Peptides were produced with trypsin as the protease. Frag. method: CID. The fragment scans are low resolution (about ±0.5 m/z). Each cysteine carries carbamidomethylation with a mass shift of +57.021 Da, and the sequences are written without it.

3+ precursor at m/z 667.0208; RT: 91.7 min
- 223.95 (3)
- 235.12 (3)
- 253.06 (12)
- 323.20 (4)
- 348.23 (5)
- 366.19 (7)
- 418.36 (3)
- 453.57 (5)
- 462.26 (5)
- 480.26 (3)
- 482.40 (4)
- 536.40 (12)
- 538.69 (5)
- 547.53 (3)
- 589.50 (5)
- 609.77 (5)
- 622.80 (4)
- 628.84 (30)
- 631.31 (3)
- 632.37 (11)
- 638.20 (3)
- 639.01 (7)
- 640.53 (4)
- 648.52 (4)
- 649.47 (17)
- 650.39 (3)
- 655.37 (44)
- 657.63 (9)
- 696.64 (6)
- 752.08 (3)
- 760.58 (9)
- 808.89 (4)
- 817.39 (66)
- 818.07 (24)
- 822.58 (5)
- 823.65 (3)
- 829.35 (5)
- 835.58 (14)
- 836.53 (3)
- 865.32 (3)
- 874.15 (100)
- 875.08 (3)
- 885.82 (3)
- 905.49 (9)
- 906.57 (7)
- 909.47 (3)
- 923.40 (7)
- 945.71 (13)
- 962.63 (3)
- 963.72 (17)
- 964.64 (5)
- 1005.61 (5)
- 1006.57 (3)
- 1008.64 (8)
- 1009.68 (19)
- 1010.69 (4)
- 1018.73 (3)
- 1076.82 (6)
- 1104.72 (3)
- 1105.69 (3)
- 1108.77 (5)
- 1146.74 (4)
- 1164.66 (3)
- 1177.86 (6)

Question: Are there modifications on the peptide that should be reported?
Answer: Yes, record a heavy SILAC label on K16 and a heavy SILAC label on R17.

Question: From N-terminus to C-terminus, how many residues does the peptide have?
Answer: 17 residues.

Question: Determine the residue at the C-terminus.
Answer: Arginine (R)

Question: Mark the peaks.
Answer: 235.12 -> b2-H2O, 253.06 -> b2, 348.23 -> b3-H2O, 366.19 -> b3, 480.26 -> b4, 482.40 -> y8^2, 536.40 -> y4, 547.53 -> b10^2, 589.50 -> y10^2, 628.84 -> y16^3, 632.37 -> y5-NH3, 639.01 -> y11^2, 649.47 -> y5, 650.39 -> y5+i, 696.64 -> y12^2, 760.58 -> y13^2, 817.39 -> y14^2, 822.58 -> b7, 823.65 -> b7+i, 835.58 -> y6, 836.53 -> y6+i, 874.15 -> y15^2, 905.49 -> b8-H2O, 923.40 -> b8, 963.72 -> y8, 964.64 -> y8+i, 1076.82 -> y9, 1164.66 -> b11, 1177.86 -> y10

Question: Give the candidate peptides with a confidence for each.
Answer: DHLNQDVTIGAWLTNK[Label:13C(6)15N(2)]R[Label:13C(6)15N(4)] 99%

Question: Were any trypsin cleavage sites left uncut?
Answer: The peptide contains none.